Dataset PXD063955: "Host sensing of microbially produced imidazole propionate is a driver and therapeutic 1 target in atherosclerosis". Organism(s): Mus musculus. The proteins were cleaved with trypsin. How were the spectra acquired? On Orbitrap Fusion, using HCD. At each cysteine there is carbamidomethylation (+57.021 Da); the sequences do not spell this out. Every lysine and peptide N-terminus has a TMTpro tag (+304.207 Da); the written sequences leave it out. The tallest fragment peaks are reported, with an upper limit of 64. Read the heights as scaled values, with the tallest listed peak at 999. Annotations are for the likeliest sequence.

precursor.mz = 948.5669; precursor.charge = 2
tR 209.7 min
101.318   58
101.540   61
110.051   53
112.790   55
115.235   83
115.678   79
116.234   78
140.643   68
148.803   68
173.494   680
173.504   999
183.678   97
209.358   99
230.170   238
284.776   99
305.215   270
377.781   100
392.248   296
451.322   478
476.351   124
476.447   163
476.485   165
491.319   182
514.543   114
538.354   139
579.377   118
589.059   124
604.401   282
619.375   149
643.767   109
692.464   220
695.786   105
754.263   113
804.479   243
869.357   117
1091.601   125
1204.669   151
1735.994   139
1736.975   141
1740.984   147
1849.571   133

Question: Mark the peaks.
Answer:
y1: 451.32
y2: 579.38
y3: 692.46
b1: 392.25
b2: 491.32
b3: 604.40
b5: 804.48
b8: 1091.60
b9: 1204.67
cleaved tag: 305.22

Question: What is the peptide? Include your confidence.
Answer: SVLAETEGILQK
Conf.: 99%
Other contenders: none found

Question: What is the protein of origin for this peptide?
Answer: Kinectin (Ktn1, Q61595), residues 1117 to 1128 (shared; other genes: 1).

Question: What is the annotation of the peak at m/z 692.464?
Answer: Peak m/z 692.464 -> y3: the last 3 residues (LQK), charge 1+.

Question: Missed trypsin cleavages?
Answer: No missed cleavages.